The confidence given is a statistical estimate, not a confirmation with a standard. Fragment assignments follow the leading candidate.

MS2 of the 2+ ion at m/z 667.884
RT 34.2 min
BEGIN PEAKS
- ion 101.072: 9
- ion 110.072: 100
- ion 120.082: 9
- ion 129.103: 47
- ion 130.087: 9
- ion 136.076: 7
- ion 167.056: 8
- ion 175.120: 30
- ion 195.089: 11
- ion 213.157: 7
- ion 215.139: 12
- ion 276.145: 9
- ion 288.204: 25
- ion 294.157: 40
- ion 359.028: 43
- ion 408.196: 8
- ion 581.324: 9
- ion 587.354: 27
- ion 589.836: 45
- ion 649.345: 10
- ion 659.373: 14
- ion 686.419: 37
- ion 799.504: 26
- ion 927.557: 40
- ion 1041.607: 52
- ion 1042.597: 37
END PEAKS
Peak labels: 175.120 -> y1, 288.204 -> y2, 587.354 -> y5, 686.419 -> y6, 799.504 -> y7, 927.557 -> y8, 1041.607 -> y9, 589.836 -> y10^2, 294.157 -> b3, 408.196 -> b4, 649.345 -> b6, 581.324 -> y10-17^2, 276.145 -> b3-18, 129.103 -> a2, 659.373 -> precursor-17^2, 195.089 -> GH internal, 101.072 -> Q immonium, 110.072 -> H immonium
What it could be:
1) VGHNQLVGEIIR: 99%
Modifications: none
Molecular formula: C58H99N19O17
Protein match: V-type proton ATPase catalytic subunit A (vatA, P54647)
Position in protein: 46-57
Neutral mass: 1333.753 Da

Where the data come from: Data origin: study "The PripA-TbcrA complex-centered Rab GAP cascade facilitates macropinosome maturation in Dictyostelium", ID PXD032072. Origin (species): Dictyostelium discoideum. Protease for the digest: trypsin. Acquired on Q Exactive with HCD.